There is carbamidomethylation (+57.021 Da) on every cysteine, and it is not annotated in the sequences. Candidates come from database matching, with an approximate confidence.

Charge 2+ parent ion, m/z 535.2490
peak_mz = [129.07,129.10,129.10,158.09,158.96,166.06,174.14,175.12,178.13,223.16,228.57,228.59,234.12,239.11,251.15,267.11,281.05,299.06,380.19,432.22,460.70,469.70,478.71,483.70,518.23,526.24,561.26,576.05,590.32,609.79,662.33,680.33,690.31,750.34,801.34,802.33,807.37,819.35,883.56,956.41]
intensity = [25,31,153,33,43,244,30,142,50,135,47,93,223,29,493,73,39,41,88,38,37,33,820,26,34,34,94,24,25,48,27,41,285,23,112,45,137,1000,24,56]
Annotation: 175.12 y1 +R; 432.22 y3 +QE; 561.26 y4 +E; 690.31 y5 +E; 819.35 y6 +E; 956.41 y7 +H; 478.71 y7 2+; 251.15 b2 +LH; 380.19 b3 +E; 158.09 y1-NH3; 801.34 y6-H2O; 802.33 y6-NH3; 469.70 y7-H2O 2+; 223.16 a2; 526.24 p-H2O 2+; 239.11 int. HE-CO; 267.11 int. HE
Top candidate: LHEEEQER 99%
Calculated mass: 1068.4836 Da | Precursor mass error: -0.1 ppm | Explained intensity: 71% | Bonds covered: 6 of 7 | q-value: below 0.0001 | Protein match: Centrosomal protein of 57 kDa (CEP57, Q86XR8) | Residues: 217-224 | Species: Homo sapiens | Precursor neutral mass: 1068.483 Da | Residues the ladder does not order: Q6-E7

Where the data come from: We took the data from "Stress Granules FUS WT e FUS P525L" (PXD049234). Source species: Homo sapiens. Sample details: material: stress granule immunoprecipitate; genotype: FUS wild type; treatment: anti-GFP pull-down (GFP-G3BP1); stress: sodium arsenite 0.5 mM. Enzyme: trypsin. Peptides were fragmented with HCD and the spectra were recorded on Orbitrap Exploris 480.